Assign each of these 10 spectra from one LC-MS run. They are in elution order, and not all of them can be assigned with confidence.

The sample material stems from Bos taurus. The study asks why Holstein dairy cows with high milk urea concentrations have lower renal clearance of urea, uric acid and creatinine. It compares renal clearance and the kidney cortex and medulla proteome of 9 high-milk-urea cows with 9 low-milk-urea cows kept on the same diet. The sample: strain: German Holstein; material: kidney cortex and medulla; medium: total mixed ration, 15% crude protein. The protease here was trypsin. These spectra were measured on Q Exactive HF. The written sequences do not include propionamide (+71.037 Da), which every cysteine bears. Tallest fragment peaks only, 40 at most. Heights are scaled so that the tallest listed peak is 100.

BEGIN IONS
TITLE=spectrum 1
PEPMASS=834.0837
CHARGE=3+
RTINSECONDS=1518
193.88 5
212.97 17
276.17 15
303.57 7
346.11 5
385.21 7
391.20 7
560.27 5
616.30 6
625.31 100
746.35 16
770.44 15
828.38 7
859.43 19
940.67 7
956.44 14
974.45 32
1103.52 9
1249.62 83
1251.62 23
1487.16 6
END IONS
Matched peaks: y2 +TR (276.17), b4 (385.21), b18-H2O²⁺ (1103.52)
Candidate peptides:
1. GIVDCVQQSYREEGWRVFTR via the M+1 peak, 0.30

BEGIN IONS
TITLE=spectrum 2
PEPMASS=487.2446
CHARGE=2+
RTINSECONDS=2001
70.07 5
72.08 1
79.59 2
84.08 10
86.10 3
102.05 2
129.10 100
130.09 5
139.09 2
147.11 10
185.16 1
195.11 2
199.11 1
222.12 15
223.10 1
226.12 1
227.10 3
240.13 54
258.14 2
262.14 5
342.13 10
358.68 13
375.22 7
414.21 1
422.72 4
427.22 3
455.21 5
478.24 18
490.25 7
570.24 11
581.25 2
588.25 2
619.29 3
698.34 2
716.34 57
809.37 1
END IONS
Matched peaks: y1 +K (147.11), y2 +D (262.14), y3 +L (375.22), y4 +D (490.25), y5 +E (619.29), y6 +P (716.34), y6²⁺ (358.68), y7²⁺ +K (422.72), b2 +EK (258.14), y1-H2O (129.10), y1-NH3 (130.09), y6-H2O (698.34), y7-NH3²⁺ (414.21), b2-H2O (240.13), b5-H2O (581.25), b7-H2O (809.37), a1 (102.05), precursor-H2O²⁺ (478.24), internal PE-CO (199.11), internal PE (227.10), internal PED (342.13), internal PEDL (455.21), internal PEDLD (570.24), Imm-P (70.07), Imm-K-NH3 (84.08), Imm-L/I (86.10)
Candidate peptides:
1. EKPEDLDK, 0.99
Modified residues: none | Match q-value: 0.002 | From protein: Glutathione S-transferase A1 (GSTA1, Q28035) | Protein positions: 36-43 | Order taken from the database: none

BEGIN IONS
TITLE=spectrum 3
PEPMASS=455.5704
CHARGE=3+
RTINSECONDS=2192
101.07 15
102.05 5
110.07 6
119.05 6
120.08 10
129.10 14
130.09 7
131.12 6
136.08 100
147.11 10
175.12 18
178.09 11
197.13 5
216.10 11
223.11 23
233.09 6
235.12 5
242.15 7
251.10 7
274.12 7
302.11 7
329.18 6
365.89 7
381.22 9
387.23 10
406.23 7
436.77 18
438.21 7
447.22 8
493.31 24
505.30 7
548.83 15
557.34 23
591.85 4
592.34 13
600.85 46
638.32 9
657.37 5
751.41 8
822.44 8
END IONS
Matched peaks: y1 +K (147.11), y3 +PH (381.22), y5 +Q[+0.9840]Q (638.32), y6 +L (751.41), y7 +A (822.44), b2 +LQ (242.15), y1-H2O (129.10), y1-NH3 (130.09), a3 (329.18), Imm-Q (101.07), Imm-H (110.07)
Candidate peptides:
1. LQDWALQ[+0.9840]QPHK, 0.50
2. LQDWALQQ[+0.9840]PHK, 0.40
Too few site-determining ions to place the modification firmly.
From protein: Guanidinoacetate N-methyltransferase (GAMT, Q2TBQ3) | Protein positions: 99-109

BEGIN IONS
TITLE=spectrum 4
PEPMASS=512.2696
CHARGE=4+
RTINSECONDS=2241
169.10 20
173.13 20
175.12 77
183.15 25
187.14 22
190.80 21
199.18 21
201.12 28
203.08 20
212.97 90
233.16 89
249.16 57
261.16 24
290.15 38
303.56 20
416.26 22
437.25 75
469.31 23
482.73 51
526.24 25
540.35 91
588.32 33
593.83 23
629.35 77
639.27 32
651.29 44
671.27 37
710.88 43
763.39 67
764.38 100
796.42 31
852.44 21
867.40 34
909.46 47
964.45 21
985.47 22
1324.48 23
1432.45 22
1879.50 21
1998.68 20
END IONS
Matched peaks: y1 +R (175.12), y2 +D (290.15), y5 +HED (671.27), y7 +PV (867.40), y8 +P (964.45), y8²⁺ (482.73), y9²⁺ +S (526.24), b4 (469.31), b5 +A (540.35), y11-NH3²⁺ (639.27), b12-NH3²⁺ (629.35)
Candidate peptides:
1. KVQLAPLQDSPPVHEDDR via the M+2 peak, 0.90
Modified residues: none | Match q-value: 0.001 | From protein: Tight junction protein 2 (TJP2, A0A3Q1NJS7) | Protein positions: 121-138 | Order taken from the database: K1-L4, P6-D9, P12-V13, H14-D16

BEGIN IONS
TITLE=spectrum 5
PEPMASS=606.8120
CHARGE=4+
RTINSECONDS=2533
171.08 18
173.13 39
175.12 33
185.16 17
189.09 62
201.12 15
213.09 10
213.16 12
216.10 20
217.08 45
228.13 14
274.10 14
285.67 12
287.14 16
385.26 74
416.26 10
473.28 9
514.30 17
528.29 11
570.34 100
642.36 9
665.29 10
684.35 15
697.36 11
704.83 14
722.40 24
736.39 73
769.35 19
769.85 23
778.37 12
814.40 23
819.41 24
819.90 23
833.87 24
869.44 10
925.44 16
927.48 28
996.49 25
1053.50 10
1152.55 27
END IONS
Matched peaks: y1 +R (175.12), y4 +GLA (416.26), y5 +G (473.28), y6 +P (570.34), y6²⁺ (285.67), y8 +ED (814.40), y9 +L (927.48), y10²⁺ +K (528.29), y19³⁺ (684.35), y21³⁺ +GV (736.39), b2 +SE (217.08), b3 +G (274.10), a2 (189.09), internal DP (213.09), internal GGL (228.13)
Candidate peptides:
1. SEGVERGPEQEAVKLEDPGGLAR via the M+1 peak, 0.90
Modified residues: none | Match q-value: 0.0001 | From protein: Nestin (NES, A0AAA9SDR8) | Protein positions: 1264-1286 | Order taken from the database: S1-E2, E5-V13, E16-D17, G20-A22

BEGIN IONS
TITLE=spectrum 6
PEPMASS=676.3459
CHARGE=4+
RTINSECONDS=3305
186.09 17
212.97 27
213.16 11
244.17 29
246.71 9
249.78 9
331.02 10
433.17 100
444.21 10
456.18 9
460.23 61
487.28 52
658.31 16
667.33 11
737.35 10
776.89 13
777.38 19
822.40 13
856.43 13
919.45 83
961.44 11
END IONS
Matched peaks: y4 (487.28), y7 +GYD (822.40), y8 +P (919.45), y8²⁺ (460.23), b2 +QG (186.09), b7-H2O (667.33), b15-NH3²⁺ (777.38), internal VL (213.16), internal PGYD (433.17)
Candidate peptides:
1. QGAESVLQN[+0.9840]GLKQESLVPGYDPKDK via the M+1 peak, 0.55

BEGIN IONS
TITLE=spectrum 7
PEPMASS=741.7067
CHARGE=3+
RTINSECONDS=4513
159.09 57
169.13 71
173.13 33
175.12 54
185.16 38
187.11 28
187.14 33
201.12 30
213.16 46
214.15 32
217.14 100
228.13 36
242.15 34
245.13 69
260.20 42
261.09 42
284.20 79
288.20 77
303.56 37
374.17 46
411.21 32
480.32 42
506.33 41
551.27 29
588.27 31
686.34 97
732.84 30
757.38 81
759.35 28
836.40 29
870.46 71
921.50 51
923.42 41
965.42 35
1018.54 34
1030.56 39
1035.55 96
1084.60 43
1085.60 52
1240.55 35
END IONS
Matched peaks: y2 +LK (260.20), y4 +FV (506.33), y8 (921.50), y9 +N (1035.55), b2 +IM (245.13), b3 +E (374.17), b5 +VD (588.27), a2 (217.14)
Candidate peptides:
1. IMEVDVDANSLNSNDVFVLK via the M+1 peak, 0.90
Modified residues: none | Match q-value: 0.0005 | From protein: Scinderin (SCIN, Q28046) | Protein positions: 525-544 | Order taken from the database: I1-M2, V4-D5, V6-L11, S13-V16, F17-V18, L19-K20

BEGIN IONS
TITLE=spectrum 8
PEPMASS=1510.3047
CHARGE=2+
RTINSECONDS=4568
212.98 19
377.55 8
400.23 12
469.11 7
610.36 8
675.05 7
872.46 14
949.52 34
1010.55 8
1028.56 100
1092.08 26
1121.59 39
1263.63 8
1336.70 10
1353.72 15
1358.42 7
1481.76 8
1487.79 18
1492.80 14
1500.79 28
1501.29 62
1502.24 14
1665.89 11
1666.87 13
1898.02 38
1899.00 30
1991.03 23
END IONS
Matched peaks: y4 (400.23), y10 (1028.56), y13 +PLD (1353.72), y19 (1898.02), y19²⁺ (949.52), y22²⁺ +GLD (1092.08), b6 (610.36), b11 (1121.59), b17 (1665.89), b20 +PLD (1991.03), y10-H2O (1010.55), y13-NH3 (1336.70), precursor-H2O²⁺ (1500.79), precursor-NH3²⁺ (1501.29)
Candidate peptides:
1. LPVQATPEGLDAAFVGVPLDIGTSNRPGAR via the M+1 peak, 0.60

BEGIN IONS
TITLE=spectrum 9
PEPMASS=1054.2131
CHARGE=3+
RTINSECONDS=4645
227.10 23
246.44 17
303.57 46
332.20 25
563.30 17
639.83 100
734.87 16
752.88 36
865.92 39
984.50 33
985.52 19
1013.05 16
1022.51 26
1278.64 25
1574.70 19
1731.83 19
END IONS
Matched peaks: y15 (1278.64), y15²⁺ (639.83), y17²⁺ +PE (752.88), y19²⁺ +PE (865.92), b3 +LAF (332.20), internal PE (227.10)
Candidate peptides:
1. LAFLPPEPTYSLVPEPEPGPGGAGAAPSGNLR via the M+2 peak, 0.60

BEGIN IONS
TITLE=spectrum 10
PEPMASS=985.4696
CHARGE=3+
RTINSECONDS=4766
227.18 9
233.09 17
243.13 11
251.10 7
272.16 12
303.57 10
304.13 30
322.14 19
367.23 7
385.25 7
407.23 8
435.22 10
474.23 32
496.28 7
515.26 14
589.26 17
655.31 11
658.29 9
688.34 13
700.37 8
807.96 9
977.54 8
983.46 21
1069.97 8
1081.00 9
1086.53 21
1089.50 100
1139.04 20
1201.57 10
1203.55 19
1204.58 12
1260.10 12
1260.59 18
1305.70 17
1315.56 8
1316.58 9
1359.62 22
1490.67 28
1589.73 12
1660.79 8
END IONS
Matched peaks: y6 (700.37), y9 +AWE (1086.53), y10 +D (1201.57), y12 +SA (1359.62), y13 +M (1490.67), y14 +V (1589.73), y15 +A (1660.79), y18²⁺ +GFT (983.46), y20²⁺ +PD (1089.50), y21²⁺ +V (1139.04), y22²⁺ +E (1203.55), y23²⁺ +L (1260.10), b2 +YS (251.10), b3 +A (322.14), b4 +L (435.22), y20-NH3²⁺ (1081.00), b2-H2O (233.09), b3-H2O (304.13), a4 (407.23), internal LL (227.18), internal LE (243.13), internal SAL (272.16), internal PDGFTA (589.26)
Candidate peptides:
1. YSALLEVPDGFTAVMSADAWEERGPNK via the M+1 peak, 0.99
Modified residues: none | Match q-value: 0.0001 | From protein: Aminopeptidase B (RNPEP, G3X743) | Protein positions: 189-215 | Order taken from the database: Y1-S2, P8-D9, G10-T12, S16-A17, A19-E21, E22-K27